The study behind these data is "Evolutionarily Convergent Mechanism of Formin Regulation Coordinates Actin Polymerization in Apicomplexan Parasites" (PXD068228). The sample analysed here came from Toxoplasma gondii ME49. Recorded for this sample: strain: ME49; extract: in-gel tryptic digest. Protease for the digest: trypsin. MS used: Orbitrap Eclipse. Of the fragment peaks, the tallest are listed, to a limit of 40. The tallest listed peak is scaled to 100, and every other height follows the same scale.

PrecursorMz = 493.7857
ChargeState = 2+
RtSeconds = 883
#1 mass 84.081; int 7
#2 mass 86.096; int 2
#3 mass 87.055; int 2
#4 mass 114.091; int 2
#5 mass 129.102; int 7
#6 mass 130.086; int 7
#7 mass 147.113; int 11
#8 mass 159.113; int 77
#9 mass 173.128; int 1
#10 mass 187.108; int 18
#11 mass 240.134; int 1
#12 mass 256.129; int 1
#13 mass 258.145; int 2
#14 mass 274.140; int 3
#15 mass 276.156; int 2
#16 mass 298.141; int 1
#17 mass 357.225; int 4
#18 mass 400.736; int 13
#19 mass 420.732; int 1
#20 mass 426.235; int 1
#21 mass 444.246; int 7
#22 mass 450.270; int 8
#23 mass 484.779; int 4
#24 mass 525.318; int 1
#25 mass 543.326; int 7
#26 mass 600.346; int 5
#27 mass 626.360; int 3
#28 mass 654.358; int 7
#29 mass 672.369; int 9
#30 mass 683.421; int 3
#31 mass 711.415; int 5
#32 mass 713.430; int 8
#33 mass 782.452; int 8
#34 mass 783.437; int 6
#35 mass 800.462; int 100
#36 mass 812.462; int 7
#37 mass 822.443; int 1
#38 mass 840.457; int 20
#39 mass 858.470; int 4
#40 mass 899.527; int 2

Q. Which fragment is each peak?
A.
ion	m/z
Imm-K-NH3	84.08
Imm-L/I	86.10
y1-H2O	129.10
y1-NH3	130.09
y1	147.11
a2	159.11
b2	187.11
b3-H2O	256.13
y2-H2O	258.15
b3	274.14
y2	276.16
internal PAE	298.14
internal SLR	357.23
y7++	400.74
b8++	420.73
y4-H2O	426.24
y4	444.25
y8++	450.27
prec-H2O++	484.78
b5-H2O	525.32
b5	543.33
y5	600.35
a7	683.42
b7	711.42
y6	713.43
y7-H2O	782.45
y7-NH3	783.44
y7	800.46
a8	812.46
b8-H2O	822.44
b8	840.46
y8	899.53

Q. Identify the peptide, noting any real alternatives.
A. SVSLRPAEK (confidence 99%)